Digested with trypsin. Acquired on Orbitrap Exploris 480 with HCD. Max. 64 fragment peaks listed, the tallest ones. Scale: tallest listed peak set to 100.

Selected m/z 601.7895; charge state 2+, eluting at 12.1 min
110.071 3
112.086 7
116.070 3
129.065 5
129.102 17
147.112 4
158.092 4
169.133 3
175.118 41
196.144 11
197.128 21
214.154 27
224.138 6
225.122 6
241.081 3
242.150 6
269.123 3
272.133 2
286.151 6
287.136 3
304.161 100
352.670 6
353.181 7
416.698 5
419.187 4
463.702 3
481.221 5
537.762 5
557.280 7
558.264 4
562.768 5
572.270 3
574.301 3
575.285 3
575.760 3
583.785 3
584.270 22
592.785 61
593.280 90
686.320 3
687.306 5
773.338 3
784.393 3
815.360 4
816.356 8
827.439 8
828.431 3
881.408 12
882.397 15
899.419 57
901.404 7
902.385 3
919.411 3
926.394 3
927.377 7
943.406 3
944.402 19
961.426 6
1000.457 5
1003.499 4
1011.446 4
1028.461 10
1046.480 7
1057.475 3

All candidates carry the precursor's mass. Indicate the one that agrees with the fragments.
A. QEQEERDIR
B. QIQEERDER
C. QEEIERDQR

Option: B; peptide: QIQEERDER.

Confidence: confident, 99%
Peak annotations:
* 112.086 = Imm-R-NH3
* 158.092 = y1-NH3
* 175.118 = y1
* 214.154 = a2
* 224.138 = b2-H2O
* 225.122 = b2-NH3
* 242.150 = b2
* 272.133 = int RD
* 286.151 = y2-H2O
* 287.136 = y2-NH3
* 304.161 = y2
* 352.670 = y5 2+
* 353.181 = b3-NH3
* 419.187 = y3
* 481.221 = y7 2+
* 537.762 = y8 2+
* 557.280 = y4-H2O
* 558.264 = y4-NH3
* 575.285 = y4
* 592.785 = precursor-H2O 2+
* 593.280 = precursor-NH3 2+
* 686.320 = y5-H2O
* 687.306 = y5-NH3
* 784.393 = b6
* 815.360 = y6-H2O
* 881.408 = b7-H2O
* 882.397 = b7-NH3
* 899.419 = b7
* 944.402 = y7-NH3
* 961.426 = y7
* 1028.461 = b8